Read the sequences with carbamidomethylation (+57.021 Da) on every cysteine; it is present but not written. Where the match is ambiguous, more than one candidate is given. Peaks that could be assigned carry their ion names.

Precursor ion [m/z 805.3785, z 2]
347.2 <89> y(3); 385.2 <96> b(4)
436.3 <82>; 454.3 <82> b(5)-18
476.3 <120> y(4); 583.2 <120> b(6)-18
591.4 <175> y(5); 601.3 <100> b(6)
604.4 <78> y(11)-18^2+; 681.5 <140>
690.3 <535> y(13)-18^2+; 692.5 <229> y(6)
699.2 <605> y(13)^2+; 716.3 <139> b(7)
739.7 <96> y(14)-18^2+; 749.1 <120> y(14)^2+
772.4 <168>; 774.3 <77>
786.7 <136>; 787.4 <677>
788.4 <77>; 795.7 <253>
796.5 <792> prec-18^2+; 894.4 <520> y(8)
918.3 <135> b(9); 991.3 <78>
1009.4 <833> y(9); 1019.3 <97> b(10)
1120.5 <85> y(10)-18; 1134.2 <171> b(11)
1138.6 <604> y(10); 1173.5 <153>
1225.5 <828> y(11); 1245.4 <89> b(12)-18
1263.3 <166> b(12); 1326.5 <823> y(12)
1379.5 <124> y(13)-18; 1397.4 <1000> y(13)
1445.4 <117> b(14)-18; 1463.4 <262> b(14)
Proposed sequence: IVATSEDSDTDETVK
Probability correct: 0.99
Next best: -
Elemental formula: C65H108N16O31 | Mass error: +3.6 ppm | Intensity explained: 83% | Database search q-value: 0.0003 | Organism: Anaerotignum neopropionicum | Precursor neutral mass: 1608.742 Da | Residues whose order the peaks leave open: S8-D9, T13-V14

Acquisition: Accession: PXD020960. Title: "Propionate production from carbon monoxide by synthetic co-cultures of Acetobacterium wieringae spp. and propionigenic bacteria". The study covers Acetobacterium wieringae and Anaerotignum neopropionicum DSM 3847. For digestion, trypsin was used. Instrument used: LTQ Orbitrap. Fragmentation used: CID. MS2 resolution: low (0.5 m/z tolerance).